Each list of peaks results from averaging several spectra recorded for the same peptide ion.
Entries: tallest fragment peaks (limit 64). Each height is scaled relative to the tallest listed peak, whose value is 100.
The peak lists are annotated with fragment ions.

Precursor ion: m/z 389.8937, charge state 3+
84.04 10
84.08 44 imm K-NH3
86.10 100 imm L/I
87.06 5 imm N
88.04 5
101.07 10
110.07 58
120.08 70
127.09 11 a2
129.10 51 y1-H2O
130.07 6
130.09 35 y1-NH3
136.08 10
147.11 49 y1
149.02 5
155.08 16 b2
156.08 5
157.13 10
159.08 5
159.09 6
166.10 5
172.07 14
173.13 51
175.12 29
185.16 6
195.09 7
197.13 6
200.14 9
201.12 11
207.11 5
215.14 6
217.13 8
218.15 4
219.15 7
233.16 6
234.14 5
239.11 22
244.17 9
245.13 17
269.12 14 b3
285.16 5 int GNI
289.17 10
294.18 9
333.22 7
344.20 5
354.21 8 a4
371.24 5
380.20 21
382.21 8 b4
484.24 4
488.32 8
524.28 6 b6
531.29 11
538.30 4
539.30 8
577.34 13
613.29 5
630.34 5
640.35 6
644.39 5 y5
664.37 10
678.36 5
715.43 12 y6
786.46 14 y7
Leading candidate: PGNIAAIRPMK (confidence 99%)
Modifications: none; Elemental formula: C51H90N16O13S; Theoretical neutral mass: 1166.6594 Da; Protein: Cell shape-determining protein MreB (mreB, P0A9X4); Position in protein: 67-77

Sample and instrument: Sample source (organism): Escherichia coli. The experiment used HCD for fragmentation.